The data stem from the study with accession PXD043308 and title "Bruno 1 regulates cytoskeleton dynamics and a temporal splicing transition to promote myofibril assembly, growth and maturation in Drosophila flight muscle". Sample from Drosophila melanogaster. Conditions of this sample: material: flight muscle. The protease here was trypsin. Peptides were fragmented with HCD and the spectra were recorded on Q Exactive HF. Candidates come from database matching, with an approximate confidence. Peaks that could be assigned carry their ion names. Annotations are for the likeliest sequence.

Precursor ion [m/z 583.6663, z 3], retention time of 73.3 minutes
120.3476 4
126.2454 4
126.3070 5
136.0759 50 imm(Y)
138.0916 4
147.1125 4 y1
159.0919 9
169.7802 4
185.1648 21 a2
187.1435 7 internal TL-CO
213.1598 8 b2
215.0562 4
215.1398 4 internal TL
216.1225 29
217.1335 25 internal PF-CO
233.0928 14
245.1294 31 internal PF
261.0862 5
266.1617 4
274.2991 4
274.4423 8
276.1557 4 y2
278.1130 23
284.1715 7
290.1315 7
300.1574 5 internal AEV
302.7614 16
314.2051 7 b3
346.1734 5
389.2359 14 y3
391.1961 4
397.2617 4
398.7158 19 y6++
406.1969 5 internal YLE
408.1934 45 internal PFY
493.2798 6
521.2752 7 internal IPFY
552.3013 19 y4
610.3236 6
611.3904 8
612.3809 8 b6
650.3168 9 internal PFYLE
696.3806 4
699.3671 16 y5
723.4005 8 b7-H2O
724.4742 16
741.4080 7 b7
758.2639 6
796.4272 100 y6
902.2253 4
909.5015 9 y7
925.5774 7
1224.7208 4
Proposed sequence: LVTLNAEVIPFYLEK [0.99]
Modified residues: none | Elemental formula: C84H133N17O23 | Calculated monoisotopic mass: 1747.9760 Da | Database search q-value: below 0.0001 | Taxon: Drosophila melanogaster | Precursor neutral mass: 1747.977 Da | Order taken from the database: L1-V2, L4-A6